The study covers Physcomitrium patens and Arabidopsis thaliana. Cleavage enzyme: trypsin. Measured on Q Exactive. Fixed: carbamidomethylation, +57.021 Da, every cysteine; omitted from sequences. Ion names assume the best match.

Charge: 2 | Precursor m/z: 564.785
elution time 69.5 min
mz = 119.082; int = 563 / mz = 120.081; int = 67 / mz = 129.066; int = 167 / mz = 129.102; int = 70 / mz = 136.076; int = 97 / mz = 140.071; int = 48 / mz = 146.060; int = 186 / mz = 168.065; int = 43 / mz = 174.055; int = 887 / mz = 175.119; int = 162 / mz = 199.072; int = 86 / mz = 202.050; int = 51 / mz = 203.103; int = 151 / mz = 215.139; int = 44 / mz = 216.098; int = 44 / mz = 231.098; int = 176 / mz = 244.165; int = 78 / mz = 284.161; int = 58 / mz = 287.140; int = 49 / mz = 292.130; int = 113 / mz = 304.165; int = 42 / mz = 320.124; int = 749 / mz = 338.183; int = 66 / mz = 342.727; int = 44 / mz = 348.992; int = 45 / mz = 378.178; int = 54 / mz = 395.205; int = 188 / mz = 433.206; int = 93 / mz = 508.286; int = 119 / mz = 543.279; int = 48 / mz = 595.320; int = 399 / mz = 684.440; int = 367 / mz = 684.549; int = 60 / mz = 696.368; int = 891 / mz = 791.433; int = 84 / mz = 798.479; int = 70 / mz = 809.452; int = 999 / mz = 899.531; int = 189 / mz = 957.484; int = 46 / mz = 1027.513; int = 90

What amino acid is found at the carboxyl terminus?
Arginine, R.

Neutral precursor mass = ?
Taking the proton mass 1.00728 off the m/z and then multiplying by 2 gives 1127.555 Da.

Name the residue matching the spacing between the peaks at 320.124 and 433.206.
They sit 113.082 apart, and that matches leucine or isoleucine (L/I) (residue mass 113.084).

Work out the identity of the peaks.
136.076 (immonium Y), 175.119 (y1+), 215.139 (internal-LT), 292.130 (a2+), 320.124 (b2+), 338.183 (y2+), 378.178 (y3-NH3+), 395.205 (y3+), 433.206 (b3+), 508.286 (y4+), 595.320 (y5+), 696.368 (y6+), 791.433 (y7-H2O+), 809.452 (y7+), 1027.513 (y8+)

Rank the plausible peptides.
1. TW[Dioxidation]LTSLGYR | 90%

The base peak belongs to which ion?
m/z 809.452 is due to y7+, that is, the last 7 residues (LTSLGYR), charge 1+.